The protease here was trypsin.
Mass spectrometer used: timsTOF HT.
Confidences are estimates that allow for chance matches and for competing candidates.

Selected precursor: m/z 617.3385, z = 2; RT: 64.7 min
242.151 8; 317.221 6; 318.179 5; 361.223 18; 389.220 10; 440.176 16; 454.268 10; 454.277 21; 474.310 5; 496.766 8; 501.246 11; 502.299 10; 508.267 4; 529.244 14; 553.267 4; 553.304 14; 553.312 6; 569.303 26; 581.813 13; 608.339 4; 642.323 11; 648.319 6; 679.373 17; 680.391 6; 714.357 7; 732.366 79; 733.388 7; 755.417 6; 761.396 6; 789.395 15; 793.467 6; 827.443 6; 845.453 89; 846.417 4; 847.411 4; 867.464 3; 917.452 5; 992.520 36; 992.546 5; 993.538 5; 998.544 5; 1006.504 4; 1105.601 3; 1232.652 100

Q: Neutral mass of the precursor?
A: It is 1232.662 Da, since (m/z − 1.00728) × 2 gives that value.

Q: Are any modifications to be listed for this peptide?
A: No, none.

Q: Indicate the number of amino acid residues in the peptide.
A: The peptide is 11 residues long.

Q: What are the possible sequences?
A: AGLFLYDHLGK
Estimated confidence: firm

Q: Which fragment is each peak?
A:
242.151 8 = b3; 317.221 6 = y3; 318.179 5 = internal-GLF; 361.223 18 = a4; 389.220 10 = b4; 440.176 16 = ?; 454.268 10 = ?; 454.277 21 = y4; 474.310 5 = a5; 496.766 8 = y8^2+; 501.246 11 = ?; 502.299 10 = b5; 508.267 4 = ?; 529.244 14 = internal-LYDH; 553.267 4 = ?; 553.304 14 = y9^2+; 553.312 6 = ?; 569.303 26 = y5; 581.813 13 = y10^2+; 608.339 4 = precursor-H2O^2+; 642.323 11 = ?; 648.319 6 = ?; 679.373 17 = ?; 680.391 6 = ?; 714.357 7 = y6-H2O; 732.366 79 = y6; 733.388 7 = ?; 755.417 6 = ?; 761.396 6 = ?; 789.395 15 = ?; 793.467 6 = ?; 827.443 6 = y7-H2O; 845.453 89 = y7; 846.417 4 = ?; 847.411 4 = ?; 867.464 3 = ?; 917.452 5 = b8; 992.520 36 = y8; 992.546 5 = ?; 993.538 5 = ?; 998.544 5 = ?; 1006.504 4 = ?; 1105.601 3 = y9; 1232.652 100 = ?

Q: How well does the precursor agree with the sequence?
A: The calculated m/z comes out at 617.3350, for an error of +5.7 ppm.

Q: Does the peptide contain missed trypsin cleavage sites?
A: None.

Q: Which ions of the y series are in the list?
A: y3, y4, y5, y6, y7, y8, y9 and y10.